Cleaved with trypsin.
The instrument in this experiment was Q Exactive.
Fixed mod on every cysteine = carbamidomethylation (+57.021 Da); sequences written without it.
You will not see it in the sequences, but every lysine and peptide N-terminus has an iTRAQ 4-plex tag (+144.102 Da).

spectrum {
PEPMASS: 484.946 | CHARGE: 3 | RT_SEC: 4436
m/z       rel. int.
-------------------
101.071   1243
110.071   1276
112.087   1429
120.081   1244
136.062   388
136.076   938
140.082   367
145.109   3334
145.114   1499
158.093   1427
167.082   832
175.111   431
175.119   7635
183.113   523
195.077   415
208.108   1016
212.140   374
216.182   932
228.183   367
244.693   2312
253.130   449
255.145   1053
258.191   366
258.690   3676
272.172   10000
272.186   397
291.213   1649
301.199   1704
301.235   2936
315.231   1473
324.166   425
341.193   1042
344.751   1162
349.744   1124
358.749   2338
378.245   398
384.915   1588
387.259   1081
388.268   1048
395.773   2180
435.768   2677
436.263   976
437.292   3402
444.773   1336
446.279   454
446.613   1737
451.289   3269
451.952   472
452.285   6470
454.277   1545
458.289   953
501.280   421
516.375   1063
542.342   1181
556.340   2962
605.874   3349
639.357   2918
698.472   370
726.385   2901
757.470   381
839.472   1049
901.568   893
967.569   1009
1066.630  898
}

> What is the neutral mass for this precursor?
The calculation (m/z − 1.00728) × 3 returns 1451.816 Da.

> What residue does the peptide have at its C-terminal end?
R, arginine.

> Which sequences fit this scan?
VKISGQLS[+79.9663]PR (prob. 99%)

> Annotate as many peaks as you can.
Imm-Q = 101.071, Imm-R-NH3 = 112.087, whole tag = 145.109, y1-NH3 = 158.093, y1 = 175.119, a1 = 216.182, y2-NH3 = 255.145, b2++ = 258.690, y2 = 272.172, b3++ = 315.231, y3-H3PO4 = 341.193, b4-H2O++ = 349.744, b4++ = 358.749, b5++ = 387.259, b6++ = 451.289, precursor-H3PO4+++ = 452.285, y4-H3PO4 = 454.277, b2 = 516.375, b8-H3PO4++ = 542.342, y9-H3PO4++ = 556.340, y6-H3PO4 = 639.357, b4-H2O = 698.472, y7-H3PO4 = 726.385, y8-H3PO4 = 839.472, b6 = 901.568

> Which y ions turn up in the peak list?
y1 and y2.

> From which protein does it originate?
DDB1- and CUL4-associated factor 15 (Dcaf15, Q6PFH3), residues 43 to 52.

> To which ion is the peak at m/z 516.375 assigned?
Peak m/z 516.375 -> b2: the first 2 residues (VK), charge 1+.

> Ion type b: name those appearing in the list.
b2, b3, b4, b5 and b6.